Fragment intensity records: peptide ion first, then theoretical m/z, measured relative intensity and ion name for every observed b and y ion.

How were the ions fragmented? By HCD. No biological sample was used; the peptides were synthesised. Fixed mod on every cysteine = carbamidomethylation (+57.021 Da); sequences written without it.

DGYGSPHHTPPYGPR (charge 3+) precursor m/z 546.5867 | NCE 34
173.056, 0.105 b2
175.119, 0.086 y1
272.172, 0.018 y2
295.158, 0.074 y5++
329.193, 0.067 y3
336.119, 0.044 b3
343.685, 0.323 y6++
393.140, 0.029 b4
462.738, 0.078 y8++
476.699, 0.008 b9++
480.173, 0.007 b5
492.257, 0.102 y4
531.267, 0.123 y9++
579.794, 0.220 y10++
589.309, 0.353 y5
623.310, 0.049 y11++
651.821, 0.391 y12++
686.362, 1.000 y6
714.284, 0.012 b7
732.321, 0.011 b14++
733.352, 0.094 y13++
761.863, 0.032 y14++
787.410, 0.469 y7
851.343, 0.033 b8
924.469, 0.521 y8
952.391, 0.028 b9
1061.528, 0.109 y9
1158.580, 0.012 y10

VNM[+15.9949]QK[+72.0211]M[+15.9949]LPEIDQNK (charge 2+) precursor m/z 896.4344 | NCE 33
147.113, 0.062 y1
214.119, 0.086 b2
261.156, 0.179 y2
361.154, 0.157 b3
389.214, 0.129 y3
489.213, 0.088 b4
504.241, 0.307 y4
617.325, 0.173 y5
689.329, 0.057 b5
746.368, 0.041 y6
836.364, 0.037 b6
843.421, 1.000 y7
949.448, 0.054 b7
956.505, 0.212 y8
1103.540, 0.173 y9
1303.656, 0.084 y10
1431.715, 0.026 y11

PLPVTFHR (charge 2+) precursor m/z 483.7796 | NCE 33
175.119, 0.171 y1
211.144, 0.144 b2
280.651, 0.006 y4++
308.197, 0.014 b3
312.178, 0.030 y2
330.185, 0.012 y5++
378.711, 0.233 y6++
435.253, 0.012 y7++
459.246, 0.063 y3
560.294, 0.423 y4
659.362, 0.185 y5
756.415, 1.000 y6
869.499, 0.053 y7

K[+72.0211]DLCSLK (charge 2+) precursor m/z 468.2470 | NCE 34
147.113, 0.547 y1
260.197, 0.129 y2
316.150, 1.000 b2
507.260, 0.535 y4

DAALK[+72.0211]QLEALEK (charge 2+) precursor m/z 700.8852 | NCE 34
147.113, 0.170 y1
187.071, 0.808 b2
258.108, 1.000 b3
276.155, 0.142 y2
371.193, 0.172 b4
389.239, 0.122 y3
460.277, 0.288 y4
515.793, 0.118 y8++
571.309, 0.181 b5
572.335, 0.034 y9++
589.319, 0.221 y5
699.367, 0.015 b6
702.403, 0.386 y6
812.451, 0.142 b7
830.462, 0.548 y7
1030.578, 0.743 y8
1143.662, 0.235 y9
1214.699, 0.097 y10

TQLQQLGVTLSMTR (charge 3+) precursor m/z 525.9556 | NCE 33
175.119, 0.337 y1
230.114, 0.314 b2
276.167, 0.143 y2
343.198, 0.090 b3
407.207, 0.149 y3
471.256, 0.124 b4
494.239, 1.000 y4
599.315, 0.251 b5
607.323, 0.503 y5
708.371, 0.725 y6
712.399, 0.051 b6
769.420, 0.122 b7
807.439, 0.101 y7
864.461, 0.381 y8

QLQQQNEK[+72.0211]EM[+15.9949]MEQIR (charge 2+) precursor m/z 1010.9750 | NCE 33
175.119, 1.000 y1
242.150, 0.300 b2
288.203, 0.402 y2
370.208, 0.412 b3
498.267, 0.549 b4
869.411, 0.297 b7

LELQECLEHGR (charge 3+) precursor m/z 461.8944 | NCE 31
175.119, 1.000 y1
232.140, 0.287 y2
243.134, 0.751 b2
369.199, 0.255 y3
386.182, 0.121 y6++
450.703, 0.086 y7++
484.277, 0.010 b4
498.242, 0.424 y4
514.733, 0.153 y8++
571.275, 0.463 y9++
576.771, 0.012 b9++
611.326, 0.328 y5
613.319, 0.009 b5
635.796, 0.153 y10++
771.357, 0.201 y6
773.350, 0.056 b6
900.399, 0.355 y7
1028.458, 0.125 y8

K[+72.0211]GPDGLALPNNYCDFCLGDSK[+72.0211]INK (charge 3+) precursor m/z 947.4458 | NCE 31
131.081, 0.149 y2++
147.113, 0.759 y1
261.156, 0.660 y2
355.198, 0.224 b3
374.240, 0.028 y3
470.225, 0.131 b4
574.356, 0.643 y4
640.330, 0.300 b6
661.388, 0.486 y5
776.415, 0.163 y6
824.451, 1.000 b8
833.436, 0.405 y7
946.520, 0.451 y8
960.417, 0.017 y15++
1035.547, 0.061 b10
1065.485, 0.246 y17++
1106.551, 0.060 y9
1149.590, 0.032 b11
1157.546, 0.153 y19++
1312.653, 0.109 b12
1368.646, 0.126 y11
1528.677, 0.028 y12
1587.711, 0.029 b14
2016.879, 0.024 y16